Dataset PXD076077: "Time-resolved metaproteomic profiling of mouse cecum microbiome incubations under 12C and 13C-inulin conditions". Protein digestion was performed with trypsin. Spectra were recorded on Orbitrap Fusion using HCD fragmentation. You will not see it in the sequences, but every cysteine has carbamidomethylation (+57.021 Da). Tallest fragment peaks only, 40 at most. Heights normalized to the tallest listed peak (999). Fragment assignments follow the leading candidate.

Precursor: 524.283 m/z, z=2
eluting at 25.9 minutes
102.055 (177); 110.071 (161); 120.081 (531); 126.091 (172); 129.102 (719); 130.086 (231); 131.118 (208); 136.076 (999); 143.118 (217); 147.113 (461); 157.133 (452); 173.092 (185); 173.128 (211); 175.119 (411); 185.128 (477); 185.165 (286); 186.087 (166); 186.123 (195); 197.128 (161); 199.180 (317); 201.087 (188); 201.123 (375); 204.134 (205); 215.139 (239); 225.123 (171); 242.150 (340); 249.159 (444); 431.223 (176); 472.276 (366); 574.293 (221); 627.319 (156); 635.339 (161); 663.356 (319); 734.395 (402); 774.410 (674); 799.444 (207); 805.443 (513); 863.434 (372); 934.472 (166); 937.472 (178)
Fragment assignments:
175.119: y1 +R
663.356: y6
734.395: y7 +A
863.434: y8 +E
934.472: y9 +A
185.128: b2 +LA
157.133: a2
102.055: immonium E
120.081: immonium F
Best hit: LAEAGANVFR, almost certain, 99%
PTMs: none | Formula: C46H74N14O14 | Theoretical neutral mass: 1046.5509 Da | Share of listed intensity explained: 26% | Backbone bonds with an ion: 5 of 9 | Precursor neutral mass: 1046.551 Da | Stretches of unproven order: G5-F9